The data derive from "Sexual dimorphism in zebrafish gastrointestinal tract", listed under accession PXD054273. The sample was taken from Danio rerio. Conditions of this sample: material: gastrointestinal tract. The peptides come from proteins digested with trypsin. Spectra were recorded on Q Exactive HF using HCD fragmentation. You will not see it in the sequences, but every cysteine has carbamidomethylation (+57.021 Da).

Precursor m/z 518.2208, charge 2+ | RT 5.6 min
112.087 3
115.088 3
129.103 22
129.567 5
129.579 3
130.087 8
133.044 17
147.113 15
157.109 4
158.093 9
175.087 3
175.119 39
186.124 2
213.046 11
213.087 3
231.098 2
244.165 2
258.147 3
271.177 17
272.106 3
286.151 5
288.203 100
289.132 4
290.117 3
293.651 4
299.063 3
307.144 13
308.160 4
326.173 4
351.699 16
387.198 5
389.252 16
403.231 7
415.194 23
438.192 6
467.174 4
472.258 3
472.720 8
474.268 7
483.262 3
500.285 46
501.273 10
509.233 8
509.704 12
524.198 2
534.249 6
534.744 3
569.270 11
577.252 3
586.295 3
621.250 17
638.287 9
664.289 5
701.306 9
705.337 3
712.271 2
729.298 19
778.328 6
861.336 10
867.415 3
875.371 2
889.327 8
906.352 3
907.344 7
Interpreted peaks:
- y1 +K, 147.11
- y2 +C, 307.14
- y3 +C, 467.17
- y4 +G, 524.20
- y5 +P, 621.25
- b2 +RE, 286.15
- b3 +E, 415.19
- b5 +PG, 569.27
- b6 +C, 729.30
- b7 +C, 889.33
- y1-18, 129.10
- y1-17, 130.09
- y2-18, 289.13
- y2-17, 290.12
- b6-17, 712.27
- a3, 387.20
- a6, 701.31
- a7, 861.34
- precursor-17(2+), 509.70
- imm(R-17), 112.09
- imm(C(cam)), 133.04
Top hit: REEPGCCK (confidence 0.99)
PTMs: only the fixed ones
Chemical formula: C39H66N14O15S2
Calculated monoisotopic mass: 1034.4274 Da
Bonds covered: 6 of 7
Protein match: Sodium/glucose cotransporter 1 (slc5a1, Q6NWE6)
Residues: 590-597
Protein's organism: Danio rerio
Observed mass: 1034.427 Da